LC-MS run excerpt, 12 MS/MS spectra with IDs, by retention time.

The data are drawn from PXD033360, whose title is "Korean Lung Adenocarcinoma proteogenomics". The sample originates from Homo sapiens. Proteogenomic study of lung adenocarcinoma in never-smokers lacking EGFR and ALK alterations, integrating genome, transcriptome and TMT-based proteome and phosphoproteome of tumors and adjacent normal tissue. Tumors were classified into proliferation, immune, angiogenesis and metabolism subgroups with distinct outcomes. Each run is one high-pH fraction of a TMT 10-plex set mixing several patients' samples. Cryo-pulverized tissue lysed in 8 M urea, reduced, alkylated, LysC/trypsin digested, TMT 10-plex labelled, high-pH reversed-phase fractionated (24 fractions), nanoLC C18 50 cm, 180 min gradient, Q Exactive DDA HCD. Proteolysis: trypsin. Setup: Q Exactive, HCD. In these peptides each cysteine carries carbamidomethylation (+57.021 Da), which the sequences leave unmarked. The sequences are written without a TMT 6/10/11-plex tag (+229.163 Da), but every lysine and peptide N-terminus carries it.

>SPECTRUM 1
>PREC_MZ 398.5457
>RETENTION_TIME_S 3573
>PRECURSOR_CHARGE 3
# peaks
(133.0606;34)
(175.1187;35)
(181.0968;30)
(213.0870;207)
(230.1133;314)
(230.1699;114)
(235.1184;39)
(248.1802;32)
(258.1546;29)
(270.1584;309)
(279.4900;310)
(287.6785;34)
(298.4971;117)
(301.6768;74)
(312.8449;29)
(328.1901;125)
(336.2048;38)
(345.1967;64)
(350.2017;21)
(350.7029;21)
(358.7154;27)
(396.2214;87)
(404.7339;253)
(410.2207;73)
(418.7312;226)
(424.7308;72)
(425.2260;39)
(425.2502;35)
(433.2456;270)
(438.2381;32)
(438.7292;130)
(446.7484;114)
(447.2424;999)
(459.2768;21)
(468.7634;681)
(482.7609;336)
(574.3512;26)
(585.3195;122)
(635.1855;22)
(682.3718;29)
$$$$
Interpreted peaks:
mz,ion
133.06,y(1) +N
230.11,y(2) +P
345.20,b(1) +D
301.68,b(3)^2 +RT
350.20,b(4)^2 +P
418.73,b(5)^2 +H
447.24,b(6)^2 +G
482.76,b(7)^2 +A
213.09,y(2)-NH3
585.32,b(3)-NH3
682.37,b(4)-NH3
410.22,b(5)-NH3^2
438.24,b(6)-H2O^2
438.73,b(6)-NH3^2
574.35,a(3)
235.12,internal PH
258.15,internal RT
230.17,cleaved tag
Peptide candidates:
1) DRTPHGAPN 99%
Bonds covered: 7 of 8
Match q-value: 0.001

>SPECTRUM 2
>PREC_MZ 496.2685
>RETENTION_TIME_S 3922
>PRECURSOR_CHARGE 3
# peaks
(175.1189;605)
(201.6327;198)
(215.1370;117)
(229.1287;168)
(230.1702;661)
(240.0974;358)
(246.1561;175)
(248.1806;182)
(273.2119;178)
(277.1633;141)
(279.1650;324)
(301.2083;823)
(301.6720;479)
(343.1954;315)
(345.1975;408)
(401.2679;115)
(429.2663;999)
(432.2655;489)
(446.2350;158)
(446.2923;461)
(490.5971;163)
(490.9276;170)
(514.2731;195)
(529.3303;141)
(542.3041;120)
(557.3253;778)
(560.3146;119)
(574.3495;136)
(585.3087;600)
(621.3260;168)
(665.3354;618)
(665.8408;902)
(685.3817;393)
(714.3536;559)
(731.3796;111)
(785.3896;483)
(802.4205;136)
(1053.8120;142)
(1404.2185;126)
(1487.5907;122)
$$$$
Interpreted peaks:
mz,ion
175.12,y(1) +R
246.16,y(2) +A
201.63,y(3)^2 +R
301.67,y(5)^2 +AE
731.38,y(6) +E
802.42,y(7) +A
301.21,b(1) +A
429.27,b(2) +Q
557.33,b(3) +Q
685.38,b(4) +Q
621.33,b(9)^2
229.13,y(2)-NH3
514.27,y(4)-NH3
585.31,y(5)-NH3
714.35,y(6)-NH3
785.39,y(7)-NH3
273.21,a(1)
401.27,a(2)
529.33,a(3)
490.60,p-NH3^3
230.17,cleaved tag
490.93,p-NH3^3 13C
Peptide candidates:
1) AQQQAEAERAR 99%
Bonds covered: 9 of 10
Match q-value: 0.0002

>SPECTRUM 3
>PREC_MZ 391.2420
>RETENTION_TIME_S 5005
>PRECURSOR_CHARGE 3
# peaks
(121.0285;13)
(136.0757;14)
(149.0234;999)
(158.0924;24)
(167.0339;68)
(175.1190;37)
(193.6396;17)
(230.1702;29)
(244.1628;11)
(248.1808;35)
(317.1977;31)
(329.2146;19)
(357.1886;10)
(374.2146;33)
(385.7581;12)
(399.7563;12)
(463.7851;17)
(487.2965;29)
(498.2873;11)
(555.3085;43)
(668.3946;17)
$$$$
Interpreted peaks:
mz,ion
175.12,y(1) +R
374.21,y(3) +QA
487.30,y(4) +I
193.64,b(1)^2 +R
399.76,b(5)^2
463.79,b(6)^2 +Q
158.09,y(1)-NH3
357.19,y(3)-NH3
498.29,b(2)-NH3
555.31,b(3)-NH3
668.39,b(4)-NH3
230.17,cleaved tag
Peptide candidates:
1) REGLIQAR 99%
Bonds covered: 5 of 7
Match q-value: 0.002

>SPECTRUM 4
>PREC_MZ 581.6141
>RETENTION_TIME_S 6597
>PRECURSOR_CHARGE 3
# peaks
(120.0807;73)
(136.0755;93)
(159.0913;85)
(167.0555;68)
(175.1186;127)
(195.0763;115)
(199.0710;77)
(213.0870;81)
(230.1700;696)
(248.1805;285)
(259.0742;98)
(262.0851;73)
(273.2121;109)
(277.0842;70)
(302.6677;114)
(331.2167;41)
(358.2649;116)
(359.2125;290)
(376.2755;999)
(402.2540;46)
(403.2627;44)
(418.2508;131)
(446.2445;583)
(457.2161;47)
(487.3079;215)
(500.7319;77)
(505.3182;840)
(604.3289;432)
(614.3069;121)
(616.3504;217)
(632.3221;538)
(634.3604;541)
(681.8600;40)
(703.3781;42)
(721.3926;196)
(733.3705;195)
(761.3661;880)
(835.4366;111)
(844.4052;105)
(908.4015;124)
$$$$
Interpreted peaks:
mz,ion
376.28,y(1) +K
505.32,y(2) +E
634.36,y(3) +E
721.39,y(4) +S
835.44,y(5) +N
359.21,b(1) +E
446.24,b(2) +S
632.32,b(3) +W
761.37,b(4) +E
908.40,b(5) +M[+15.9949]
358.26,y(1)-H2O
487.31,y(2)-H2O
616.35,y(3)-H2O
703.38,y(4)-H2O
614.31,b(3)-H2O
844.41,b(5)-CH4SO
331.22,a(1)
418.25,a(2)
604.33,a(3)
733.37,a(4)
259.07,internal EM[+15.9949]-H2O
262.09,internal M[+15.9949]N
277.08,internal EM[+15.9949]
159.09,imm(W)
230.17,cleaved tag
Peptide candidates:
1) ESWEM[+15.9949]NSEEK 99%
Bonds covered: 9 of 9
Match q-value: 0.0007

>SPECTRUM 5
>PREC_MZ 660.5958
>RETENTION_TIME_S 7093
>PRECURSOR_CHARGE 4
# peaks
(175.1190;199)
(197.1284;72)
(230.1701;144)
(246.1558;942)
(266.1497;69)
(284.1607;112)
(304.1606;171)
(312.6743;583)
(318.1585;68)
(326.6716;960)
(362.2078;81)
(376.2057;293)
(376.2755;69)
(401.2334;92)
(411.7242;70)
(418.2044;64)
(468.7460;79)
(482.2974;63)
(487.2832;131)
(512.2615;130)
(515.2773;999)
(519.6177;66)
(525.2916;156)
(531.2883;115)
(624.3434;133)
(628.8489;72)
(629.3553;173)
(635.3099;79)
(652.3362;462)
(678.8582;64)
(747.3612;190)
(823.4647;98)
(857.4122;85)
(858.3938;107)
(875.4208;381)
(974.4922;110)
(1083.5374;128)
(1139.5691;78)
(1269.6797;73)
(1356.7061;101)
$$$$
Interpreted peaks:
mz,ion
175.12,y(1) +R
246.16,y(2) +A
418.20,y(4) +GD
531.29,y(5) +I
266.15,y(5)^2
747.36,y(7) +SE
875.42,y(8) +Q
974.49,y(9) +V
401.23,b(2) +NG
515.28,b(3) +N
652.34,b(4) +H
326.67,b(4)^2
376.21,b(5)^2 +V
411.72,b(6)^2 +A
468.75,b(7)^2 +N
512.26,b(8)^2 +S
857.41,y(8)-H2O
858.39,y(8)-NH3
1269.68,y(12)-CH4SO
1356.71,y(13)-CH4SO
1139.57,y(22)-H2O^2
635.31,b(4)-NH3
318.16,b(4)-NH3^2
487.28,a(3)
624.34,a(4)
197.13,internal PV
284.16,internal SPV
230.17,cleaved tag
Peptide candidates:
1) NGNHVANSPVSIM[+15.9949]VVQSEIGDAR 90%
Bonds covered: 14 of 22
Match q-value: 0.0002

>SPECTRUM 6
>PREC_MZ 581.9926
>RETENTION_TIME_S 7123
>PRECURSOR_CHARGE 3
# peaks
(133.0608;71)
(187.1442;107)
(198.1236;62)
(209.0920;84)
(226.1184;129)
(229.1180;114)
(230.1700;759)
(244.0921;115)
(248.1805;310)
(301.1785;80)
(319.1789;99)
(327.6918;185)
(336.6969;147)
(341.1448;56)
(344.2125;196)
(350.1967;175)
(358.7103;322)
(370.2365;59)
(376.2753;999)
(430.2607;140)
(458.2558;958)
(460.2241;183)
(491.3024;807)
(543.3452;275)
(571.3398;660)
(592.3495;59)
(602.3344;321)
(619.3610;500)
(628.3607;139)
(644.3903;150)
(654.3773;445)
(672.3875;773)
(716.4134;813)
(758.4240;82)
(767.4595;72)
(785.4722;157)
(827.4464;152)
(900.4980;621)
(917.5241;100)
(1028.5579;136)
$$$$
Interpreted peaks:
mz,ion
376.28,y(1) +K
491.30,y(2) +D
619.36,y(3) +Q
716.41,y(4) +P
358.71,y(4)^2
344.21,b(1) +N
458.26,b(2) +N
571.34,b(3) +L
672.39,b(4) +T
785.47,b(5) +L
900.50,b(6) +D
1028.56,b(7) +Q
602.33,y(3)-NH3
301.18,y(3)-H2O^2
350.20,y(4)-NH3^2
827.45,y(5)-NH3
654.38,b(4)-H2O
767.46,b(5)-H2O
430.26,a(2)
543.35,a(3)
644.39,a(4)
198.12,internal QP-CO
226.12,internal QP
229.12,internal LD
244.09,internal DQ
341.14,internal DQP
230.17,cleaved tag
Peptide candidates:
1) NNLTLDQPQDK 99%
Bonds covered: 10 of 10
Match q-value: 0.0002

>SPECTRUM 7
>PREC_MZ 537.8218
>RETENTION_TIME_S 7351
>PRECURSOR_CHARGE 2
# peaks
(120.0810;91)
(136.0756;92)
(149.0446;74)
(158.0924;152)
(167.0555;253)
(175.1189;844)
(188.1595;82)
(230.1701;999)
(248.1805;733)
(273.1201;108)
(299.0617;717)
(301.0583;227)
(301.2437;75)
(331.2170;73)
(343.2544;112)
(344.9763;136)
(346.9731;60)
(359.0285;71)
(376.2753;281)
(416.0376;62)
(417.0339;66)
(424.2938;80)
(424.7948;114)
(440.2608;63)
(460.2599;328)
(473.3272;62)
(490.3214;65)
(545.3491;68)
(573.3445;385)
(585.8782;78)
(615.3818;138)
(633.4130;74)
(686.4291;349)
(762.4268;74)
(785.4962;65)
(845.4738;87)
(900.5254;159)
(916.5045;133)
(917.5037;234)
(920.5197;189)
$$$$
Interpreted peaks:
mz,ion
175.12,y(1) +R
615.38,y(5)
331.22,b(1) +T
460.26,b(2) +E
573.34,b(3) +L
686.43,b(4) +L
785.50,b(5) +V
900.53,b(6) +D
158.09,y(1)-NH3
273.12,y(2)-NH3
545.35,a(3)
230.17,cleaved tag
Peptide candidates:
1) TELLVDR 99%
Bonds covered: 6 of 6
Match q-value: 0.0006

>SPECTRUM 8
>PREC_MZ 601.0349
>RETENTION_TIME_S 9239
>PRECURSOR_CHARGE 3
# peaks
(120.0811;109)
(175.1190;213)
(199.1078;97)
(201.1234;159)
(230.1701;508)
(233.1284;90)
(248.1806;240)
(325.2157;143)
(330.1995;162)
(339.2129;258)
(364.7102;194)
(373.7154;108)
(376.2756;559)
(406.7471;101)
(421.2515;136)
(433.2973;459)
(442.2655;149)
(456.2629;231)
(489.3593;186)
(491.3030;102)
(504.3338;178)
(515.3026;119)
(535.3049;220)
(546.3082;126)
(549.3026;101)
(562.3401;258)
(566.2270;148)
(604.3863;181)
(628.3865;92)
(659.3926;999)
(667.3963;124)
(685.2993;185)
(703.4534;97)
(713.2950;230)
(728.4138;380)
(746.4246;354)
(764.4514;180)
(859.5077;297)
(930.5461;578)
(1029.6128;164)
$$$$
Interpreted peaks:
mz,ion
376.28,y(1) +K
433.30,y(2) +G
562.34,y(3) +E
330.20,y(4)^2 +P
546.31,b(3) +TQS
659.39,b(4) +L
746.42,b(5) +S
859.51,b(6) +L
930.55,b(7) +A
1029.61,b(8) +V
728.41,b(5)-H2O
201.12,internal SL
230.17,cleaved tag
Peptide candidates:
1) TQSLSLAVIPEGK 99%
Bonds covered: 10 of 12
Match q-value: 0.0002

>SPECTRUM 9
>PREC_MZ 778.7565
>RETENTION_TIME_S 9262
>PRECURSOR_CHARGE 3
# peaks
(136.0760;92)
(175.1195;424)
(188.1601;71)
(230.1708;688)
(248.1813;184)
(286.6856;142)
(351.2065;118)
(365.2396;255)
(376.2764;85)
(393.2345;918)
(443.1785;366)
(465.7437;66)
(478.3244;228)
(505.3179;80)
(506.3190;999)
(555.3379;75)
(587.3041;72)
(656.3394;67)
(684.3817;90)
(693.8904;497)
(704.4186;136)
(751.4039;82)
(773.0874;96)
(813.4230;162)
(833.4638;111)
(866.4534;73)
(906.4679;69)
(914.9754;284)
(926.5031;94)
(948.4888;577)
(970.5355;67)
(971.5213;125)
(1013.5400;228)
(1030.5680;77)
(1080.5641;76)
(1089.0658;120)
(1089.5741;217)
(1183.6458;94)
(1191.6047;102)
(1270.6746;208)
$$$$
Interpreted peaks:
mz,ion
175.12,y(1) +R
286.69,y(4)^2 +QLR
351.21,y(5)^2 +E
1030.57,y(8) +SLE
693.89,y(12)^2
751.40,y(13)^2 +D
866.45,y(15)^2 +TE
914.98,y(16)^2 +P
971.52,y(17)^2 +I
393.23,b(1) +Y
506.32,b(2) +I
704.42,b(4) +PT
833.46,b(5) +E
948.49,b(6) +D
1191.60,b(9) +VSG
555.34,y(4)-NH3
684.38,y(5)-NH3
813.42,y(6)-NH3
926.50,y(7)-NH3
1013.54,y(8)-NH3
1183.65,y(10)-NH3
1270.67,y(11)-NH3
906.47,y(16)-NH3^2
365.24,a(1)
478.32,a(2)
773.09,p-NH3^3
443.18,internal PTED
136.08,imm(Y)
230.17,cleaved tag
Peptide candidates:
1) YIPTEDVSGLSLEEQLRR 99%
Bonds covered: 11 of 17
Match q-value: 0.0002

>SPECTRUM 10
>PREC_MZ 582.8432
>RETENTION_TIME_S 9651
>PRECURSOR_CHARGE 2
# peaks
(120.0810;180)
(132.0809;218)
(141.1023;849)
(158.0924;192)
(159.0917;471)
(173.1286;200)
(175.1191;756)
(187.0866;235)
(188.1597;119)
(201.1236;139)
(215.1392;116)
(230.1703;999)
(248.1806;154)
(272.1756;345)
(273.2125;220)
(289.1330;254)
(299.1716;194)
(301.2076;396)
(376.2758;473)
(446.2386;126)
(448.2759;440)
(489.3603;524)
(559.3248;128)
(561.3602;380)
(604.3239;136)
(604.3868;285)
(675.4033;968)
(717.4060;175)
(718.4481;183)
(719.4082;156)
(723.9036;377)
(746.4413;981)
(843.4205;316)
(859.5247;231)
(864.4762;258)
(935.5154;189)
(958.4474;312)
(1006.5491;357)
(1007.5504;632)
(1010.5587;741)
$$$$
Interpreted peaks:
mz,ion
175.12,y(1) +R
604.32,y(5)
717.41,y(6) +L
864.48,y(7) +F
301.21,b(1) +A
448.28,b(2) +F
561.36,b(3) +L
675.40,b(4) +N
746.44,b(5) +A
859.52,b(6) +I
158.09,y(1)-NH3
289.13,y(2)-NH3
273.21,a(1)
718.45,a(5)
299.17,internal LNA
446.24,internal FLNA
120.08,imm(F)
230.17,cleaved tag
Peptide candidates:
1) AFLNAIMR 99%
Bonds covered: 7 of 7
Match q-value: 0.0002

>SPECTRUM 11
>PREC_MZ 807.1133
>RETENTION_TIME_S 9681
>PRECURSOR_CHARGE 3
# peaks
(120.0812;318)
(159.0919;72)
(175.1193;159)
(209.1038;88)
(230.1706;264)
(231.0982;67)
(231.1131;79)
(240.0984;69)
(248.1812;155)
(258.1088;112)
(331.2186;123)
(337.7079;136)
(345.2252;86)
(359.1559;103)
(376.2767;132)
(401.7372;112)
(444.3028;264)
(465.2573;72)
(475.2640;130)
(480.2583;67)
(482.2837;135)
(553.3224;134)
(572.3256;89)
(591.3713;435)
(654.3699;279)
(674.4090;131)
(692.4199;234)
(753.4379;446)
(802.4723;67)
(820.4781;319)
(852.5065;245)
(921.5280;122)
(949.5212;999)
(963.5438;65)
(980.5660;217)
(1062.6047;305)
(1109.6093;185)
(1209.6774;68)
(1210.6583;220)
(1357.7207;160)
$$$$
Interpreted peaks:
mz,ion
175.12,y(1) +R
345.23,y(3) +AV
482.28,y(4) +H
553.32,y(5) +A
654.37,y(6) +T
753.44,y(7) +V
852.51,y(8) +V
980.57,y(9) +Q
1109.61,y(10) +E
1210.66,y(11) +T
1357.72,y(12) +F
331.22,b(1) +T
444.30,b(2) +I
591.37,b(3) +F
692.42,b(4) +T
820.48,b(5) +Q
949.52,b(6) +E
1062.60,b(7) +I
1209.68,b(8) +F
465.26,y(4)-NH3
963.54,y(9)-NH3
674.41,b(4)-H2O
802.47,b(5)-H2O
921.53,a(6)
209.10,internal AH
231.10,internal TE
240.10,internal QE-H2O
258.11,internal QE
359.16,internal TQE
120.08,imm(F)
230.17,cleaved tag
Peptide candidates:
1) TIFTQEIFTEQVVTAHAVR 99%
Bonds covered: 17 of 18
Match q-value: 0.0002

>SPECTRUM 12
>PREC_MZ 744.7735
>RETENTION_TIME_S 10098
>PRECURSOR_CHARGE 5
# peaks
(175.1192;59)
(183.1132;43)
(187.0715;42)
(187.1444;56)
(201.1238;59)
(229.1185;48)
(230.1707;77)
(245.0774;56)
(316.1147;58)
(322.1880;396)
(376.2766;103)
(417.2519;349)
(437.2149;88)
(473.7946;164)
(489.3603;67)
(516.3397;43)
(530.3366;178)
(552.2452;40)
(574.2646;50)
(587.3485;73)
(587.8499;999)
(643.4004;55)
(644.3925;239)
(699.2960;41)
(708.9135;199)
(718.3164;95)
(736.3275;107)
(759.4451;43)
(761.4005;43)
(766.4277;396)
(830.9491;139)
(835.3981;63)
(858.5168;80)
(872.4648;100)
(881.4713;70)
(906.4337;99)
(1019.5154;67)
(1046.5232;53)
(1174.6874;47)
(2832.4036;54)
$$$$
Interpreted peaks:
mz,ion
175.12,y(1) +R
322.19,y(2) +F
437.21,y(3) +D
552.25,y(4) +D
417.25,b(3)^2 +KMD
473.79,b(4)^2 +L
530.34,b(5)^2 +I
1174.69,b(6) +D
587.85,b(6)^2
644.39,b(7)^2 +L
708.91,b(8)^2 +E
766.43,b(9)^2 +D
830.95,b(10)^2 +E
881.47,b(11)^2 +T
736.33,y(6)-CH4SO
835.40,y(7)-CH4SO
906.43,y(8)-CH4SO
1019.52,y(9)-CH4SO
872.46,b(11)-H2O^2
183.11,internal SL-H2O
187.07,internal DA
201.12,internal SL
229.12,internal DL
245.08,internal ED
316.11,internal DAE
230.17,cleaved tag
Peptide candidates:
1) KMDLIDLEDETIDAEVM[+15.9949]NSLAVTM[+15.9949]DDFR 90%
Bonds covered: 13 of 27
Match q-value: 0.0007